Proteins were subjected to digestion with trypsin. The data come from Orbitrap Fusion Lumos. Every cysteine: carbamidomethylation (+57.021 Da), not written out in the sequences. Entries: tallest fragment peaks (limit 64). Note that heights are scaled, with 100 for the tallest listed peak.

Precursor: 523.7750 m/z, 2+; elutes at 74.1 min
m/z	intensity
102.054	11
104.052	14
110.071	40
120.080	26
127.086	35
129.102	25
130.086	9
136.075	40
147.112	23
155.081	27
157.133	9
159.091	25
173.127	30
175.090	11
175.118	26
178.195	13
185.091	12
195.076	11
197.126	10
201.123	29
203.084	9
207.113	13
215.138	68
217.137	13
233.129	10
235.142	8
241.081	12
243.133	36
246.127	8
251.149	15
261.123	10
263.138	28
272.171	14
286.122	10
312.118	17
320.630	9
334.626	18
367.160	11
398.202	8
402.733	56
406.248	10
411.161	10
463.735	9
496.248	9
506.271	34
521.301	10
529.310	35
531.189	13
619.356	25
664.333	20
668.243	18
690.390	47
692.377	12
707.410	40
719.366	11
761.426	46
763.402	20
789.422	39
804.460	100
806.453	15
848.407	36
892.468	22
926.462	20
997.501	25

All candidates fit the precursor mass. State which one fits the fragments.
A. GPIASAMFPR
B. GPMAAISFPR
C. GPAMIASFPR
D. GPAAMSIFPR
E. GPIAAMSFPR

(B)

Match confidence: near certain, 99%
Assignments:
  104.05 imm. M
  120.08 imm. F
  127.09 a2
  155.08 b2
  175.12 y1
  272.17 y2
  286.12 b3
  506.27 y4
  619.36 y5
  690.39 y6
  761.43 y7
  892.47 y8